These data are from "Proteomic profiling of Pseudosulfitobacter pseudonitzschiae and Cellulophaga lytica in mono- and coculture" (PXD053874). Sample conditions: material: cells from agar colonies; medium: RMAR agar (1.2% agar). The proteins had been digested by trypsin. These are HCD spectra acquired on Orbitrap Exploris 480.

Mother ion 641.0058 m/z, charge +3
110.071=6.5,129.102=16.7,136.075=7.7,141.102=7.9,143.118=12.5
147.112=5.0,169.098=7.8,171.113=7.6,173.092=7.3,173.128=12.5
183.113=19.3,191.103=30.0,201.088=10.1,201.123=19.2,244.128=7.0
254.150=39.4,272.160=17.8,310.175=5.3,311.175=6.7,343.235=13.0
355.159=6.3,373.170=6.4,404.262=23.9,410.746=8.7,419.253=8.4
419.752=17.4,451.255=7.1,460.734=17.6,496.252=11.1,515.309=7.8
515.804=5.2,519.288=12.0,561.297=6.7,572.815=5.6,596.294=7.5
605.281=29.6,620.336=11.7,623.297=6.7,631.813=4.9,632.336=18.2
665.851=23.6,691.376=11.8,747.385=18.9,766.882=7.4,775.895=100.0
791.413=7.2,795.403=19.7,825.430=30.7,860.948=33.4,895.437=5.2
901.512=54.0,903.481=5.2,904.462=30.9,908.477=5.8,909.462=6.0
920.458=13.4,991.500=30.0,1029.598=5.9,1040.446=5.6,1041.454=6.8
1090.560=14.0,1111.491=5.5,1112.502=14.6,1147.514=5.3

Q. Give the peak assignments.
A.
404.262	y3
519.288	y4
620.336	y5
691.376	y6
901.512	y8
451.255	y8(2+)
1029.598	y9
515.309	y9(2+)
572.815	y10(2+)
665.851	y12(2+)
747.385	y13(2+)
775.895	y14(2+)
825.430	y15(2+)
860.948	y16(2+)
904.462	y17(2+)
201.123	b2
272.160	b3
766.882	y14-H2O(2+)
183.113	b2-H2O
254.150	b3-H2O
173.128	a2
143.118	AV-CO internal
171.113	AV internal
173.092	AT internal
244.128	DK internal
355.159	EDK-H2O internal
373.170	EDK internal
136.075	imm. Y

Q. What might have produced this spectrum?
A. {"LSAVGYGEDKPIATN[Deamidated]KTR": 0.99}

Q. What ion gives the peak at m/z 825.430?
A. That peak, m/z 825.430, is y15(2+): the last 15 residues (VGYGEDKPIATNKTR), charge 2+.

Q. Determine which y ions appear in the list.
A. y3, y4, y5, y6, y8, y9, y10, y12, y13, y14, y15, y16 and y17.